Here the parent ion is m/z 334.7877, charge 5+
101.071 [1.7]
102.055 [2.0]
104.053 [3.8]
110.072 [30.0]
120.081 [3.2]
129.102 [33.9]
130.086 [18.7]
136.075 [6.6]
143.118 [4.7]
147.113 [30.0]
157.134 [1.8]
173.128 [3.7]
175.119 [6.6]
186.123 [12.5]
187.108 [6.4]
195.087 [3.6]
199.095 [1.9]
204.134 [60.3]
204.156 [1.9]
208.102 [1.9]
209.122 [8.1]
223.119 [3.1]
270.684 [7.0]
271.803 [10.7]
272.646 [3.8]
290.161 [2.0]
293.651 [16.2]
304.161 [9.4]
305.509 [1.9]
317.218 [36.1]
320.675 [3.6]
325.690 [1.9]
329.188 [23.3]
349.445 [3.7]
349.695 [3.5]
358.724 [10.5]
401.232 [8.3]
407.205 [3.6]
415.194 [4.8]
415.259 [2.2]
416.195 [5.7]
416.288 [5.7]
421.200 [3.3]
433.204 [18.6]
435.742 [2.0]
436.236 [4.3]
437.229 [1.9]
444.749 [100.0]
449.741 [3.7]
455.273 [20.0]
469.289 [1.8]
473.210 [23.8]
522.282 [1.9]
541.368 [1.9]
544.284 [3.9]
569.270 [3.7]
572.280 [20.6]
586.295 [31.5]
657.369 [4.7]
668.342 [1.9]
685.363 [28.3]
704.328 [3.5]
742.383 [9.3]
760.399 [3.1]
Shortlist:
1) HGIHMQHIARQITK: 99%
Elemental formula: C72H120N26O18S
Calculated mass: 1668.8995 Da
Error: +1.6 ppm
Matched intensity: 21%
Bonds covered: 7 of 13
Taxon: Mus musculus
Matched peaks:
m/z 129.102: y1-H2O+
m/z 147.113: y1+
m/z 110.072: Imm-H
m/z 130.086: y1-NH3+
m/z 358.724: y6++
m/z 104.053: Imm-M
m/z 195.087: b2+
m/z 704.328: b6+
m/z 421.200: b7++
m/z 223.119: b4++
m/z 290.161: b3-H2O+
m/z 437.229: b11+++
m/z 101.071: Imm-Q
Probable co-eluting peptide: LSRNDVIGK, 3+, precursor 334.53. Ions: y2+ 204.134, y3+ 317.218, y4+ 416.288, b5+ 586.295, b6+ 685.363

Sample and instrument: The sample material stems from Mus musculus. Experimental condition: strain: C57BL/10J; extract: SDS lysate, MED FASP LysC and trypsin digest. Enzyme: trypsin. Spectra from Q Exactive HF, fragmentation method HCD.